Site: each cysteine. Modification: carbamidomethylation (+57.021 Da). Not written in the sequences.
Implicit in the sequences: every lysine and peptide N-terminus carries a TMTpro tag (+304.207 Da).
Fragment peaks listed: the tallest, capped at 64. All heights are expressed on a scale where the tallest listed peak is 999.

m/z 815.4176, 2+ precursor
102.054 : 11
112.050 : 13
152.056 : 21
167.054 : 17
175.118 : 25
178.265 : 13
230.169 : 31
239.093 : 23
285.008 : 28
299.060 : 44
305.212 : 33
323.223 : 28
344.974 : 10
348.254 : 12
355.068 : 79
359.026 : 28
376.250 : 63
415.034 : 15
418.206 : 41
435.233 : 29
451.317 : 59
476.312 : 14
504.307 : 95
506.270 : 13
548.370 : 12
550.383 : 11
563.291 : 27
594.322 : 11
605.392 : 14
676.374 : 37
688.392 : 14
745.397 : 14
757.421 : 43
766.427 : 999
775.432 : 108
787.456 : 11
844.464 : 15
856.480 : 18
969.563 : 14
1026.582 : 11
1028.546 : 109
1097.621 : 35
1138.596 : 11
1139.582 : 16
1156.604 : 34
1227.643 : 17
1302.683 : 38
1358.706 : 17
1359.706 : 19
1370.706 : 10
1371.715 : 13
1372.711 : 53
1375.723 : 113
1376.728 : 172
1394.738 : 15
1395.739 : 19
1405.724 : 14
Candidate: AQPSVS[+79.9663]LGAPYR
Conf.: firm
Modifications: phosphorylation on S6
Formula: C63[13C]7H114N17[15N]2O23P
Precursor neutral mass: 1628.821 Da
Residues the ladder does not order: P3-S4, P10-Y11
Fragment annotation:
102.054 : 11 none
112.050 : 13 none
152.056 : 21 none
167.054 : 17 none
175.118 : 25 y1
178.265 : 13 none
230.169 : 31 none
239.093 : 23 none
285.008 : 28 none
299.060 : 44 none
305.212 : 33 intact tag
323.223 : 28 none
344.974 : 10 none
348.254 : 12 a1
355.068 : 79 none
359.026 : 28 none
376.250 : 63 b1
415.034 : 15 none
418.206 : 41 y3-NH3
435.233 : 29 y3
451.317 : 59 none
476.312 : 14 a2
504.307 : 95 b2
506.270 : 13 y4
548.370 : 12 none
550.383 : 11 none
563.291 : 27 y5
594.322 : 11 none
605.392 : 14 none
676.374 : 37 y6
688.392 : 14 b4
745.397 : 14 y7-H3PO4
757.421 : 43 none
766.427 : 999 parent-H3PO4++
775.432 : 108 none
787.456 : 11 b5
844.464 : 15 y8-H3PO4
856.480 : 18 b6-H3PO4
969.563 : 14 b7-H3PO4
1026.582 : 11 b8-H3PO4
1028.546 : 109 y10-H3PO4
1097.621 : 35 b9-H3PO4
1138.596 : 11 none
1139.582 : 16 none
1156.604 : 34 y11-H3PO4
1227.643 : 17 none
1302.683 : 38 none
1358.706 : 17 none
1359.706 : 19 none
1370.706 : 10 none
1371.715 : 13 none
1372.711 : 53 none
1375.723 : 113 none
1376.728 : 172 none
1394.738 : 15 none
1395.739 : 19 none
1405.724 : 14 none

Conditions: Sample details: fraction: 1. The protein sample was treated with trypsin for digestion. The spectra were recorded with HCD fragmentation.